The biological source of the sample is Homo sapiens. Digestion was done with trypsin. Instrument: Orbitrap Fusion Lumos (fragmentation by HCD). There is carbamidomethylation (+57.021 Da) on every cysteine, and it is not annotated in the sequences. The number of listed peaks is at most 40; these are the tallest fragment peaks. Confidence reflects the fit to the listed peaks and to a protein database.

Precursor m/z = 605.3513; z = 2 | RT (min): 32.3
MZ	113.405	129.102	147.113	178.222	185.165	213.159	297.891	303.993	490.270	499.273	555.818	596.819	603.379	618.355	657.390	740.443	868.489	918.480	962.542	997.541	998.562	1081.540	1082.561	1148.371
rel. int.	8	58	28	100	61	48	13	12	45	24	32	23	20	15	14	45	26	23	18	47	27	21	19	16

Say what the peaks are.
147.11 = y1 +K; 603.38 = y4 +K[+114.0429]LT; 740.44 = y5 +H; 868.49 = y6 +Q; 997.54 = y7 +E; 499.27 = y7++; 555.82 = y8++ +L; 213.16 = b2 +VL; 962.54 = b7; 129.10 = y1-H2O; 490.27 = y7-H2O++; 185.17 = a2

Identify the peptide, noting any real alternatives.
1. VLEQHK[+114.0429]LTK, probability 99%

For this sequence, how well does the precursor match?
Using the theoretical m/z of 605.3511, one obtains an error of +0.3 ppm.

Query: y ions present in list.
y1, y4, y5, y6, y7 and y8.

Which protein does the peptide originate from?
Radixin (RDX, P35241), residues 157 to 165.

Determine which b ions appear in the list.
b2 and b7.